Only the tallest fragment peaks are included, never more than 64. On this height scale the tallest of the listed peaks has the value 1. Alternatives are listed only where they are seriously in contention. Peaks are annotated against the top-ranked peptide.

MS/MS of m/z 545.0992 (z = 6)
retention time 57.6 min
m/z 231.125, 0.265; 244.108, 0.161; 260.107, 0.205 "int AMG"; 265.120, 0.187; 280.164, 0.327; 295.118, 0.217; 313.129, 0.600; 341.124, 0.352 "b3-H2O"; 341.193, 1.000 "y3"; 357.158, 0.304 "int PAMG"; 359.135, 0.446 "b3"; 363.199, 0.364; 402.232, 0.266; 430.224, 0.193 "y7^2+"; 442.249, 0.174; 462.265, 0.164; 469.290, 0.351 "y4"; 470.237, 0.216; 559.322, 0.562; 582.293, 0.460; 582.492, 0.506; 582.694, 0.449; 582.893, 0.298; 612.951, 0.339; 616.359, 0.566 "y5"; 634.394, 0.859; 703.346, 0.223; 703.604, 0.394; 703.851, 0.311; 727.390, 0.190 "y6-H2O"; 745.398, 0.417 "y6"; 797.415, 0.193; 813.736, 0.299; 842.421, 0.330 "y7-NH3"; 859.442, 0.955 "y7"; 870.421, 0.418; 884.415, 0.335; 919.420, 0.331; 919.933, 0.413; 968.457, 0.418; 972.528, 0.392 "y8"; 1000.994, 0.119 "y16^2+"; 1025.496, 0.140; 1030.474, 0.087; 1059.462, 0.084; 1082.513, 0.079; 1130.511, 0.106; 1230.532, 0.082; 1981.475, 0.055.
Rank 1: DGWPAMGIHGDKSQQERDWVLNEFKHGK
Conf.: very likely, 90%
Chemical formula: C144H213N43O43S
Calculated mass: 3264.5523 Da
Precursor mass error: -0.2 ppm
Observed mass: 3264.552 Da
Residues whose order the peaks leave open: D1-W3, P4-K12, S13-V20, H26-K28

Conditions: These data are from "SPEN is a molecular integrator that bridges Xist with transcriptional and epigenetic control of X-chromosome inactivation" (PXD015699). Material from Mus musculus was analysed. Protease: trypsin. The fragmentation method was HCD, and the measurements were made on Q Exactive HF-X.